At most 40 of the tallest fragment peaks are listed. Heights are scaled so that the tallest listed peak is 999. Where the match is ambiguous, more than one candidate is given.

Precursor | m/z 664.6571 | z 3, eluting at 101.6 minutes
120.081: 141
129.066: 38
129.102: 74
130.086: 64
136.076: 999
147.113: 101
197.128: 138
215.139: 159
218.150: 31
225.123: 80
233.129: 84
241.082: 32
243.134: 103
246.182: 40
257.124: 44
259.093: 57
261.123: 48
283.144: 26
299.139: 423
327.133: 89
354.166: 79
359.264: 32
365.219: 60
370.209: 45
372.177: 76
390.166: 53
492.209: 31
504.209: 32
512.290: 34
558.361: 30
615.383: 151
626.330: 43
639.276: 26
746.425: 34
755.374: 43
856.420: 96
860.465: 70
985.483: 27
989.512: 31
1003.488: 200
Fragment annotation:
147.113  y1
246.182  y2
359.264  y3
558.361  y5
615.383  y6
746.425  y7
860.465  y8
989.512  y9
243.134  b2
372.177  b3
129.102  y1-H2O
130.086  y1-NH3
225.123  b2-H2O
354.166  b3-H2O
215.139  a2
129.066  int. GA
233.129  int. PY-CO
241.082  int. EE-H2O
257.124  int. GAQ
259.093  int. EE
261.123  int. PY
370.209  int. GAQL
390.166  int. EPY
504.209  int. PYEN
136.076  immonium Y
Possible identities: {"EIELEEPYENMGAQLVK": 0.99}
Modified residues: none
Theoretical neutral mass: 1990.9558 Da
Matched intensity: 64%
Backbone bonds with an ion: 10 of 16
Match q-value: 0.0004
Residues whose order the peaks leave open: E1-I2, L4-Y8, A13-Q14

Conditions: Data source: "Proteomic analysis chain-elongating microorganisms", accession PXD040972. Conditions of this sample: organism: Clostridium kluyveri-dominated enrichment culture; material: cell pellet; medium: mineral medium. The protein sample was treated with trypsin for digestion. MS2 spectra: HCD, acquired on Q Exactive.